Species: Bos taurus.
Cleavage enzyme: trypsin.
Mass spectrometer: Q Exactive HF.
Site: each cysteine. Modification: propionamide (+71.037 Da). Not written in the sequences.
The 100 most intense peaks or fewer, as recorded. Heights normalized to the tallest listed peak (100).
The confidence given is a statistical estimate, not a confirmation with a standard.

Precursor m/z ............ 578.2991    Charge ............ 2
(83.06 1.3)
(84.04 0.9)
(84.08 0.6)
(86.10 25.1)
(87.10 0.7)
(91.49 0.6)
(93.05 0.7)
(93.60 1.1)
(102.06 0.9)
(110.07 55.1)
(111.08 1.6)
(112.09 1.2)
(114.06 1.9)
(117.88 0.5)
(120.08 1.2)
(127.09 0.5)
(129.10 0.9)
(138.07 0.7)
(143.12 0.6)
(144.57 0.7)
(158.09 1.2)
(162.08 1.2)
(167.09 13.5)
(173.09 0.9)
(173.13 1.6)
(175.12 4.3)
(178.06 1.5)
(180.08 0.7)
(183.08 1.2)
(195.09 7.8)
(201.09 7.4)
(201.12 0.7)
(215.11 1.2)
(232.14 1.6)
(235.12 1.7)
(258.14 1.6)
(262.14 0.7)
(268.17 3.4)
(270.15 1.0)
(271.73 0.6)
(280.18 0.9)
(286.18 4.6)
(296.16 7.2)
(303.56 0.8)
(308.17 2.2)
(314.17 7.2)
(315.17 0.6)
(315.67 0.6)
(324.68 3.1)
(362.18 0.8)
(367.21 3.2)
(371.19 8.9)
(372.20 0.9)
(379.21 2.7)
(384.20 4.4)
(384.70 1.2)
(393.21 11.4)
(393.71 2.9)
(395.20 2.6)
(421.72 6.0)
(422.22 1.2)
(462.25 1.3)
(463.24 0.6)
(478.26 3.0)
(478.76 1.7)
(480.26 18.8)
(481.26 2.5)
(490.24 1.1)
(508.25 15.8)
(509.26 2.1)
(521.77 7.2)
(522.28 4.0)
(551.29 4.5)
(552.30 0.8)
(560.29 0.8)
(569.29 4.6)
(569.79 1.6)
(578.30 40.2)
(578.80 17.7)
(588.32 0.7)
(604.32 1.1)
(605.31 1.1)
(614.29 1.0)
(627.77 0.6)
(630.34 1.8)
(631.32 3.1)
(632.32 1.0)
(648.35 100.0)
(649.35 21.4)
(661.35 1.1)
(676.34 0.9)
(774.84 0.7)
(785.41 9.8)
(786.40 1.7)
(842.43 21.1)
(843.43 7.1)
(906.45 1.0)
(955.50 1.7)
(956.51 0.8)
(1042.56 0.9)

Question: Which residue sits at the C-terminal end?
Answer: R, that is, arginine.

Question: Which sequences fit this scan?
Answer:
- [Acetyl]-ASLGHPATFGR [99%]

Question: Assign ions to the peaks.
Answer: y6 = 648.35; immonium H = 110.07; p²⁺ = 578.30; immonium L/I = 86.10; y6+i = 649.35; y8 = 842.43; y4 = 480.26; p²⁺+i = 578.80; b5 = 508.25; GH-CO internal = 167.09; y7²⁺ = 393.21; y7 = 785.41; b4 = 371.19; GH internal = 195.09; b2 = 201.09; y10²⁺ = 521.77; b3-H2O = 296.16; b3 = 314.17; y8+i = 843.43; y8²⁺ = 421.72; a3 = 286.18; p-H2O²⁺ = 569.29; y5 = 551.29; y7-H2O²⁺ = 384.20; y1 = 175.12; y10²⁺+i = 522.28; y6²⁺ = 324.68; y6-NH3 = 631.32; y9²⁺ = 478.26; y7²⁺+i = 393.71; y3 = 379.21; SLGH internal = 395.20; y4+i = 481.26; LGH internal = 308.17; b5+i = 509.26; b1 = 114.06; y6-H2O = 630.34; HP internal = 235.12; y9 = 955.50; y7+i = 786.40; y9²⁺+i = 478.76; p-H2O²⁺+i = 569.79; y2 = 232.14; SLG internal = 258.14; immonium H+i = 111.08; SL-CO internal = 173.13; y4-H2O = 462.25; y1-NH3 = 158.09; immonium R-NH3 = 112.09; y2-NH3 = 215.11; y8²⁺+i = 422.22; b2-H2O = 183.08; immonium F = 120.08; y7-H2O²⁺+i = 384.70; b6 = 605.31; b5-H2O = 490.24; PAT internal = 270.15; b9-H2O = 906.45; a2 = 173.09; b4+i = 372.20; b7 = 676.34; y5+i = 552.30; y3-NH3 = 362.18; y9+i = 956.51; SL internal = 201.12; immonium L/I+i = 87.10; b3+i = 315.17